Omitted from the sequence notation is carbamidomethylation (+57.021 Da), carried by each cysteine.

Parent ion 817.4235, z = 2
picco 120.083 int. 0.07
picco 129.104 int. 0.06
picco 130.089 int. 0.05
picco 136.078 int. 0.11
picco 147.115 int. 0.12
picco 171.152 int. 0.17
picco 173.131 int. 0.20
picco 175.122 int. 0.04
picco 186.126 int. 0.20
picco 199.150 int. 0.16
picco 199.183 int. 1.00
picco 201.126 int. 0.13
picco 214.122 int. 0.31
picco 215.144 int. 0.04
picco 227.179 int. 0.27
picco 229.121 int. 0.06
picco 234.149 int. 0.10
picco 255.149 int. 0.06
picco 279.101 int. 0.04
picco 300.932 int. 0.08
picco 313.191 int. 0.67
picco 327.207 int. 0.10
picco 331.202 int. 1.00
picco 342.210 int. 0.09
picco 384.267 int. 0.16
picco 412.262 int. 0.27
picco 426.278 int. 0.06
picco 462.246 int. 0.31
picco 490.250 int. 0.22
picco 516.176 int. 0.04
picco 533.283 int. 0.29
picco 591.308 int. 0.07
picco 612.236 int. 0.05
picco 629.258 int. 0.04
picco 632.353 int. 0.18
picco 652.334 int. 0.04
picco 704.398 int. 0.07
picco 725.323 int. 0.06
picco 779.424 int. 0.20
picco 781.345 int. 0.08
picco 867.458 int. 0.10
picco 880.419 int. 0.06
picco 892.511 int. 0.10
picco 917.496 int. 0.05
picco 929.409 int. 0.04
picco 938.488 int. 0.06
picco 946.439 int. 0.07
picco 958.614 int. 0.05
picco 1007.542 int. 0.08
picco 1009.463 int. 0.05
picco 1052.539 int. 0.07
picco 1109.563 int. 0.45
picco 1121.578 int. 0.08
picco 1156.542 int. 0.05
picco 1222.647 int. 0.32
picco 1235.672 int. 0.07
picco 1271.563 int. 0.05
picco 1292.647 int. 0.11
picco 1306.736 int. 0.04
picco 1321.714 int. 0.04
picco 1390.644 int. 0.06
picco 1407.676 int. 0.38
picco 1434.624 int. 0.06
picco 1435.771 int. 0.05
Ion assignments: y1 147.115, y2 234.149, y3 331.202, y4 462.246, y5 533.283, y6 632.353, y7 779.424, y8 892.511, y9 1007.542, y10 1121.578, y12 1292.647, y13 1407.676, b2 227.179, b3 342.210, y1-H2O 129.104, y1-NH3 130.089, y3-H2O 313.191, y13-NH3 1390.644, b7-NH3 725.323, a2 199.183, ID internal 229.121, immonium F 120.083
Possible identities: {"IIDGNNDLFVAMPSK": "90%"}
Chemical formula: C72H116N18O23S
Theoretical neutral mass: 1632.8181 Da
Matched intensity: 55%
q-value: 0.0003
Precursor neutral mass: 1632.832 Da
Likely also present: SIYDFEVTEMSGEK [z=2] - b2 201.126, y8 880.419, y9 1009.463, y10 1156.542, y11 1271.563, y12 1434.624

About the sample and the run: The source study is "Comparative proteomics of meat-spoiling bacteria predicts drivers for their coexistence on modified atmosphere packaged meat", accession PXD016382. The sample: material: bacterial cells; medium: meat simulation medium; time: exponential growth phase. The peptides come from proteins digested with trypsin. Instrument = Q Exactive HF-X; fragmentation = HCD.